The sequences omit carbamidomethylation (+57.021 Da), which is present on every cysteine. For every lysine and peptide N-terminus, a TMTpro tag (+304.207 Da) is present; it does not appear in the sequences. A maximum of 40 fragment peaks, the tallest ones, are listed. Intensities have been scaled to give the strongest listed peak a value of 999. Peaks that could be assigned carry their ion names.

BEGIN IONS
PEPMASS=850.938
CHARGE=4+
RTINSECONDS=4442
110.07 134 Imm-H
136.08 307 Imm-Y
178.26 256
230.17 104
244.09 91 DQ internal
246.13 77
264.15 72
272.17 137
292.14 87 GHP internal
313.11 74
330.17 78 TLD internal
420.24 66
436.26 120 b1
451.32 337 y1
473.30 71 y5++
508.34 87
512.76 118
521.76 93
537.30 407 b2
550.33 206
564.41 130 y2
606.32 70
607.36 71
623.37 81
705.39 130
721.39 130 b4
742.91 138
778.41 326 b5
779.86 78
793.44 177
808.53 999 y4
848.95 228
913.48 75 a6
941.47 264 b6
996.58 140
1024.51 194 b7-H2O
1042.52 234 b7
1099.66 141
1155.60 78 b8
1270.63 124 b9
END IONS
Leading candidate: MTPSGYTLDQCIQTGVDNP[+15.9949]GHPFIK
Certainty: very likely, 95%
Modifications: oxidation on P19; Elemental formula: C137[13C]14H236N34[15N]4O46S2; Monoisotopic mass: 3399.7088 Da; Share of listed intensity explained: 62%; Bond coverage: 12 of 24; Observed mass: 3399.723 Da; Stretches of unproven order: P3-S4, Q10-G20, P22-F23

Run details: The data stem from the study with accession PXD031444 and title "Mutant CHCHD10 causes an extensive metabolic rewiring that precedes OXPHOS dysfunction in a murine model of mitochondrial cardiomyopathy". The sample was taken from Mus musculus. Recorded for this sample: material: heart. Enzyme used for proteolysis: trypsin. Instrument: Orbitrap Fusion Lumos (fragmentation by HCD).